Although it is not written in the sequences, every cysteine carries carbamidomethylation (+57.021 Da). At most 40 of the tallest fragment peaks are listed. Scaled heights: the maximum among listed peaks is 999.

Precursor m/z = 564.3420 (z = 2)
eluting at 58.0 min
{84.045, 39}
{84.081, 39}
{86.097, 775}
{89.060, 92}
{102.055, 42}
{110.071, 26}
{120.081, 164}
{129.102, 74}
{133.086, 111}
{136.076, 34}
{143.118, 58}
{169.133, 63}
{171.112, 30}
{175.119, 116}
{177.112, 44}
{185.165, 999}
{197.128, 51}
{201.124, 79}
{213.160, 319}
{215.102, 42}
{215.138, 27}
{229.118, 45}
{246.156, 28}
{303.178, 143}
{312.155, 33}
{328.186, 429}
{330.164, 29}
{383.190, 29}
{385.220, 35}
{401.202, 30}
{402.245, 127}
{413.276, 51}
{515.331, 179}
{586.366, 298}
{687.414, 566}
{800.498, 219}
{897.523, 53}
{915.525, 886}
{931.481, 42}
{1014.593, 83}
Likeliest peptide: LVDLTALVGAR (99%)
PTMs: none
Elemental formula: C50H90N14O15
Monoisotopic mass: 1126.6710 Da
Precursor mass error: -1.4 ppm
Share of listed intensity explained: 86%
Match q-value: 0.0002
Protein match: Glyceraldehyde-3-phosphate dehydrogenase A (gapA, Q0RH05)
Protein positions: 324-334
Neutral mass: 1126.669 Da
Order not fixed by the main ion series: none
Interpreted peaks: 185.165: a2, 915.525: y9, 86.097: immonium L/I, 687.414: y7, 328.186: b3, 213.160: b2, 586.366: y6, 800.498: y8, 515.331: y5, 303.178: y3, 402.245: y4, 175.119: y1, 1014.593: y10, 201.124: int(DL-CO), 897.523: y9-H2O, 197.128: int(LT-H2O), 229.118: int(DL), 215.102: int(VD), 385.220: y4-NH3, 312.155: int(DLT-H2O), 401.202: int(DLTA), 330.164: int(DLT), 246.156: y2, 215.138: int(LT)

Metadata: The sample material stems from Frankia alni. Proteogenomic comparison of the nitrogen-fixing actinobacterium Frankia alni in symbiosis (Alnus glutinosa root nodules, 21 days after inoculation) with nitrogen-replete pure cultures grown on propionate and ammonium. Proteins were quantified by spectral counting to find those more or less abundant in nodules. Recorded for this sample: strain: ACN14a. Proteins were proteolysed with trypsin. MS used: Q Exactive HF.